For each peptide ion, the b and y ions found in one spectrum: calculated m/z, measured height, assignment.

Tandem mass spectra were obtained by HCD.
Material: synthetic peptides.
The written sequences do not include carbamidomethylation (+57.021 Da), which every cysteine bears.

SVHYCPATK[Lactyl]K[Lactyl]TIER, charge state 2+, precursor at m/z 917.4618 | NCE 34
(175.119, 20) y1, (304.162, 3) y2,
(324.167, 83) b3, (417.246, 2) y3,
(487.230, 18) b4, (518.293, 5) y4,
(718.409, 4) y5, (918.525, 10) y6,
(1019.573, 6) y7, (1090.610, 3) y8,
(1187.663, 100) y9

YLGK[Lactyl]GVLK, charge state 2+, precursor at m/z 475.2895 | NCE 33
(147.113, 10) y1, (260.197, 15) y2,
(277.155, 8) b2, (334.176, 1) b3,
(337.216, 1) y6(2+), (359.265, 4) y3,
(393.758, 2) y7(2+), (416.287, 16) y4,
(534.292, 1) b4, (591.314, 1) b5,
(616.403, 5) y5, (673.424, 100) y6,
(786.508, 31) y7

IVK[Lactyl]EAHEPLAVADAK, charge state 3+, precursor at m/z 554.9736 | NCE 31
(147.113, 40) y1, (213.160, 48) b2,
(218.150, 63) y2, (287.663, 2) y6(2+),
(333.177, 11) y3, (375.711, 10) b6(2+),
(392.732, 14) y8(2+), (404.214, 18) y4,
(413.276, 10) b3, (440.232, 8) b7(2+),
(488.759, 13) b8(2+), (503.282, 13) y5,
(525.783, 13) y10(2+), (542.318, 3) b4,
(545.301, 5) b9(2+), (561.301, 10) y11(2+),
(574.320, 27) y6, (580.819, 2) b10(2+),
(613.356, 5) b5, (625.822, 11) y12(2+),
(630.353, 1) b11(2+), (687.404, 11) y7,
(723.385, 4) b13(2+), (725.880, 100) y13(2+),
(750.414, 3) b6, (775.415, 50) y14(2+),
(784.456, 58) y8, (879.457, 15) b7,
(913.499, 16) y9, (976.510, 3) b8,
(1050.558, 7) y10, (1089.594, 1) b9,
(1121.595, 2) y11, (1160.631, 2) b10,
(1259.699, 1) b11

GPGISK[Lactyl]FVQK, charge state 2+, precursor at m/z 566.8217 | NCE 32
(147.113, 38) y1, (155.081, 49) b2,
(212.103, 50) b3, (275.171, 18) y2,
(325.187, 14) b4, (374.240, 16) y3,
(380.205, 1) b7(2+), (404.732, 1) y6(2+),
(412.219, 3) b5, (461.274, 1) y7(2+),
(521.308, 15) y4, (538.311, 28) y9(2+),
(612.335, 2) b6, (721.424, 17) y5,
(759.404, 3) b7, (808.456, 100) y6,
(858.472, 4) b8, (921.540, 12) y7,
(978.562, 39) y8, (986.531, 1) b9

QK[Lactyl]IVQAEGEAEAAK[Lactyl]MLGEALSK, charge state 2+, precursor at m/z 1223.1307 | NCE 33
(147.113, 9) y1, (234.145, 20) y2,
(329.182, 100) b2, (347.229, 13) y3,
(418.266, 35) y4, (442.266, 66) b3,
(541.334, 20) b4, (547.309, 9) y5,
(604.330, 49) y6, (628.312, 3) b11(2+),
(717.414, 35) y7, (740.430, 8) b6,
(848.455, 35) y8, (1048.571, 28) y9,
(1119.608, 23) y10, (1190.645, 19) y11,
(1319.688, 10) y12, (1390.725, 19) y13,
(1397.691, 4) b13, (1519.767, 8) y14,
(1576.789, 36) y15, (1705.831, 13) y16,
(1776.868, 25) y17, (1904.927, 10) y18

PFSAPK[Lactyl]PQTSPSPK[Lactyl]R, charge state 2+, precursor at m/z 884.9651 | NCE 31
(175.119, 9) y1, (245.128, 25) b2,
(332.160, 36) b3, (399.213, 1) b7(2+),
(403.198, 13) b4, (472.288, 7) y3,
(500.250, 5) b5, (535.285, 5) y9(2+),
(559.320, 1) y4, (635.344, 3) y10(2+),
(656.373, 12) y5, (683.870, 27) y11(2+),
(700.366, 12) b6, (719.388, 4) y12(2+),
(743.405, 10) y6, (797.419, 1) b7,
(797.909, 1) b14(2+), (836.439, 1) y14(2+),
(844.452, 10) y7, (925.478, 2) b8,
(972.511, 3) y8, (1026.526, 1) b9,
(1069.564, 100) y9, (1113.557, 2) b10,
(1269.680, 5) y10, (1366.733, 64) y11,
(1437.770, 6) y12, (1524.802, 13) y13,
(1594.811, 1) b14, (1671.870, 1) y14